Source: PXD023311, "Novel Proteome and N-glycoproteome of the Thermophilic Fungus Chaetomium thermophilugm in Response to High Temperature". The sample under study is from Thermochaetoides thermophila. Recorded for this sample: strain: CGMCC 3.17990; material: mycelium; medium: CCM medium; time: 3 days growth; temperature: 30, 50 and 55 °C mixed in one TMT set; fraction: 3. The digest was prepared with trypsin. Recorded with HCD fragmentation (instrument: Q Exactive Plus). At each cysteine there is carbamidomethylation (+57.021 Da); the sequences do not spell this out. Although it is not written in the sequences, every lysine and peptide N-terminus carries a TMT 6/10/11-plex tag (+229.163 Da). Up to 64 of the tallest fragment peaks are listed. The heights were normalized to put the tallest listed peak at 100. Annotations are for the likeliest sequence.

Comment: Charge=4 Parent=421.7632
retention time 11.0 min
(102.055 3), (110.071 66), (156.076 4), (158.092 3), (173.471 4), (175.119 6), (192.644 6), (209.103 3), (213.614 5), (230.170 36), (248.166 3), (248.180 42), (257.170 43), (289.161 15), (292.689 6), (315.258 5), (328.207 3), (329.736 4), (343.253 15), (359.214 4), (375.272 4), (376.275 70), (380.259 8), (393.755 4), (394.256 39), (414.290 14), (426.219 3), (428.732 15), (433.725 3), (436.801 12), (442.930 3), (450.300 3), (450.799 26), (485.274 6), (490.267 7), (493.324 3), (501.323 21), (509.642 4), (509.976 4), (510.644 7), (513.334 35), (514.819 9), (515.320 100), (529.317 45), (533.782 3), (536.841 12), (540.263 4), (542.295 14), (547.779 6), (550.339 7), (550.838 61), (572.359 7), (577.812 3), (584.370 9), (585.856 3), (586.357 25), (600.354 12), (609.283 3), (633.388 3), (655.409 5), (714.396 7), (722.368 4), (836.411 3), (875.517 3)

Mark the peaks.
ion	m/z
y1	376.275
y2	513.334
y2++	257.170
y3	584.370
y3++	292.689
y4	655.409
y4++	328.207
b2++	329.736
b3++	394.256
b4++	450.799
b5++	515.320
b6++	550.838
b7++	586.357
internal-AH	209.103
E immonium	102.055
H immonium	110.071
whole tag	230.170

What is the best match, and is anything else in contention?
KAEIEAAHK (very high)